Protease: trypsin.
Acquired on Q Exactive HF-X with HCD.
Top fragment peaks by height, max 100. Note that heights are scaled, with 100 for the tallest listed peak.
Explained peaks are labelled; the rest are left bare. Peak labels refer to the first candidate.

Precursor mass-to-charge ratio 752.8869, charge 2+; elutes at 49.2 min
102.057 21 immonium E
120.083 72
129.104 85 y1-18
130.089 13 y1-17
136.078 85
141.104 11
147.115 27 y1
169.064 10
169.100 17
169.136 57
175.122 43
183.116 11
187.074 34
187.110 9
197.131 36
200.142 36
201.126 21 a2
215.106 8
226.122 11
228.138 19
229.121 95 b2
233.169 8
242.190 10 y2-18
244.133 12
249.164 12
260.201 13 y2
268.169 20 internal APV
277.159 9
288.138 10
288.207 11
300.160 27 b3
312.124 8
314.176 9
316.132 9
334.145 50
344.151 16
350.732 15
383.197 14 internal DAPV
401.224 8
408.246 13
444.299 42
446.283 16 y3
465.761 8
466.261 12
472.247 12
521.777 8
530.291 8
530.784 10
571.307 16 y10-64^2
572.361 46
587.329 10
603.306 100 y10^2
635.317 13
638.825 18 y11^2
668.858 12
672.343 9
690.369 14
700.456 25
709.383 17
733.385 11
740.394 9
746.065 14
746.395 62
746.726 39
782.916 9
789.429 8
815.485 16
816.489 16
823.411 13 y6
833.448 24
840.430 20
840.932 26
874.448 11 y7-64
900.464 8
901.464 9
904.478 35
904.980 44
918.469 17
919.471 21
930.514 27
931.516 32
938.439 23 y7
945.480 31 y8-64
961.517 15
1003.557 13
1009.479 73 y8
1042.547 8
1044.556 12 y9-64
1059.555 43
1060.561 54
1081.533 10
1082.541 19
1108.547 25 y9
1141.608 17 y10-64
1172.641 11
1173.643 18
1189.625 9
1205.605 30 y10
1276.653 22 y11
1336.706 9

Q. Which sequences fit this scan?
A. LDAPVADM(ox)TEWIK (90%)
Another precursor seems to contribute: EGFIKDVEYIEDDKQGVIR, charge 3, m/z 751.73; its peaks: y1 = 175.122 | b2 = 187.074 | y2 = 288.207 | b3 = 334.145 | y4 = 444.299 | y5 = 572.361 | y6 = 700.456 | b7 = 789.429 | y7 = 815.485 | b8 = 918.469 | y8 = 930.514 | y9 = 1059.555 | b9 = 1081.533 | y10 = 1172.641